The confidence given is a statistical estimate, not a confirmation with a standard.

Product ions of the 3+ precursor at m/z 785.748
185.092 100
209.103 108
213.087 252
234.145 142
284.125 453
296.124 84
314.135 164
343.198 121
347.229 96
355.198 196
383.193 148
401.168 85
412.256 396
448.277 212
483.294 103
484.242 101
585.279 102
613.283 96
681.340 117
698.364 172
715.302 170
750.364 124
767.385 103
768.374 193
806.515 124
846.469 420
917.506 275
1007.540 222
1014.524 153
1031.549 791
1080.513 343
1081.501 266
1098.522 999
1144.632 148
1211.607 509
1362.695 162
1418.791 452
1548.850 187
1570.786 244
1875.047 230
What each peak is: 185.092 = internal SP; 209.103 = internal HA; 213.087 = b_2-NH3; 234.145 = y_2; 296.124 = internal PTD-H2O; 314.135 = internal PTD; 347.229 = y_3; 401.168 = internal SPTD; 412.256 = internal LINA; 448.277 = y_4; 585.279 = b_5; 681.340 = b_6-NH3; 698.364 = b_6; 767.385 = b_7-H2O; 768.374 = b_7-NH3; 846.469 = y_8; 917.506 = y_9; 1014.524 = y_10-NH3; 1031.549 = y_10; 1080.513 = b_10-H2O; 1081.501 = b_10-NH3; 1098.522 = b_10; 1144.632 = y_11; 1211.607 = b_11
Peptide: QTFHALSPTDLINAANNVTLSK
Assignment confidence: highly likely
Alternative assignments: nothing close
Mods: none; Theoretical neutral mass: 2354.2230 Da; Backbone bonds with an ion: 10 of 21; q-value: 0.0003; Protein match: Pumilio homology domain family member 4 (PUF4, P25339); Residues: 204-225; Organism: Saccharomyces cerevisiae; Neutral mass: 2354.222 Da; Stretches of unproven order: Q1-A5, S7-D10, A15-V18, S21-K22

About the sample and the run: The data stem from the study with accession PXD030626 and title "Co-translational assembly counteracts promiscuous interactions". The sample comes from Saccharomyces cerevisiae. Proteins were proteolysed with trypsin. Data were collected on Orbitrap Fusion Lumos. Fragment peaks have been charge-reduced to 1+ wherever their charge could be determined.